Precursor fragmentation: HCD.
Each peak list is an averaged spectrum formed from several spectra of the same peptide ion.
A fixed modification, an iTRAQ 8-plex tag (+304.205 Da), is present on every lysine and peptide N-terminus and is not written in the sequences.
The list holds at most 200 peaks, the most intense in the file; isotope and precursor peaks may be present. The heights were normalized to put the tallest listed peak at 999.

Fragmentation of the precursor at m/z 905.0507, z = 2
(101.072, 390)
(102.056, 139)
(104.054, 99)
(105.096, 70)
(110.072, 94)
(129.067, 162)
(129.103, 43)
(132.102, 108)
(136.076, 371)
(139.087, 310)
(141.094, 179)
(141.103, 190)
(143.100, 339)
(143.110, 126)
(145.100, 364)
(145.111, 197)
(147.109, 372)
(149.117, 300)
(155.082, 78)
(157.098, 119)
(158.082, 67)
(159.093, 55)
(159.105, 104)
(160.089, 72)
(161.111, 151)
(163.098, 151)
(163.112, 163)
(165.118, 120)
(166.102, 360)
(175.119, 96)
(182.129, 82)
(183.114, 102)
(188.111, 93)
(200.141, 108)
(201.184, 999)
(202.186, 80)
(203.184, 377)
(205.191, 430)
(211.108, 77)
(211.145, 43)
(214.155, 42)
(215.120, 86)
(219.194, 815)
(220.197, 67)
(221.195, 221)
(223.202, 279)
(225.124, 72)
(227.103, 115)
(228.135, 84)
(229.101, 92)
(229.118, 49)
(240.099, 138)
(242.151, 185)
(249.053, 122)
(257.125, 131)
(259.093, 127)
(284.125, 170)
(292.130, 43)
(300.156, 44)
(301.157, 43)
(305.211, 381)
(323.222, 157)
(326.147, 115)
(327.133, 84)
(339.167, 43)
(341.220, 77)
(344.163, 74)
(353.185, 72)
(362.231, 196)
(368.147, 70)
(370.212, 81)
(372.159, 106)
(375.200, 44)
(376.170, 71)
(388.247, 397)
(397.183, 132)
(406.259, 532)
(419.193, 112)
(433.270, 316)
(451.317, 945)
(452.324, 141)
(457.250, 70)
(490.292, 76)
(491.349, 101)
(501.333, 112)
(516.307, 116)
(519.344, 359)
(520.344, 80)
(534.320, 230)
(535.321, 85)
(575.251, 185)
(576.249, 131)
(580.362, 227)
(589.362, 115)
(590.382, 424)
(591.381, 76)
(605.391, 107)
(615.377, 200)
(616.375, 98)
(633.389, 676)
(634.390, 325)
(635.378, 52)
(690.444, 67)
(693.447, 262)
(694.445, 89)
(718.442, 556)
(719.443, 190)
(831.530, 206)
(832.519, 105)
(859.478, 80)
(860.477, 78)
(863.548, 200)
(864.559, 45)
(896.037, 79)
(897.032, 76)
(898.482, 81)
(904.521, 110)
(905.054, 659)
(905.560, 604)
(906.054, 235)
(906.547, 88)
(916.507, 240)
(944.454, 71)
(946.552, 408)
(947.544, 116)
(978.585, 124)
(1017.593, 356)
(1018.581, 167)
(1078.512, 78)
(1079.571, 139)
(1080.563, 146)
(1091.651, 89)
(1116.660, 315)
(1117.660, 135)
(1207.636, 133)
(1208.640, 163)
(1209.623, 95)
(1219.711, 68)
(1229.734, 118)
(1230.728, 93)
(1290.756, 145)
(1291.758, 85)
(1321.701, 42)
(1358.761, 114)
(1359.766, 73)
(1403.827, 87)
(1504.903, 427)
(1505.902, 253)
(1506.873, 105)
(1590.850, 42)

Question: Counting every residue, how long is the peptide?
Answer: Length: 11 residues.

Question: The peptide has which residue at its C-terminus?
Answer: K, lysine.

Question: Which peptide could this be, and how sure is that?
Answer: TLAQIDAVLEK
P(correct): 0.99

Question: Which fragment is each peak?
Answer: 451.317 y1, 580.362 y2, 693.447 y3, 863.548 y5, 978.585 y6, 1091.651 y7, 1219.711 y8, 1290.756 y9, 1403.827 y10, 406.259 b1, 519.344 b2, 590.382 b3, 718.442 b4, 831.530 b5, 946.552 b6, 1017.593 b7, 1116.660 b8, 1229.734 b9, 1358.761 b10, 501.333 b2-H2O, 491.349 a2, 690.444 a4, 896.037 precursor-H2O++, 905.054 precursor++, 300.156 int. IDA, 101.072 imm(Q), 102.056 imm(E), 305.211 intact tag, 452.324 y1 isotope, 520.344 b2 isotope, 591.381 b3 isotope, 694.445 y3 isotope, 719.443 b4 isotope, 864.559 y5 isotope, 905.560 precursor++ isotope, 906.054 precursor++ 2nd isotope, 906.547 precursor++ 3rd isotope, 947.544 b6 isotope, 1018.581 b7 isotope, 1117.660 b8 isotope, 1230.728 b9 isotope, 1291.758 y9 isotope, 1359.766 b10 isotope

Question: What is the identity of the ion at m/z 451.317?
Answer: mz=451.317; ion=y1; description=the last residue (K), charge 1+

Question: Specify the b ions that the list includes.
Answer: b1, b2, b3, b4, b5, b6, b7, b8, b9 and b10.

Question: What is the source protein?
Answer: RutC family protein YoaB (yoaB, P0AEB7), residues 42 to 52.

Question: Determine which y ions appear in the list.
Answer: y1, y2, y3, y5, y6, y7, y8, y9 and y10.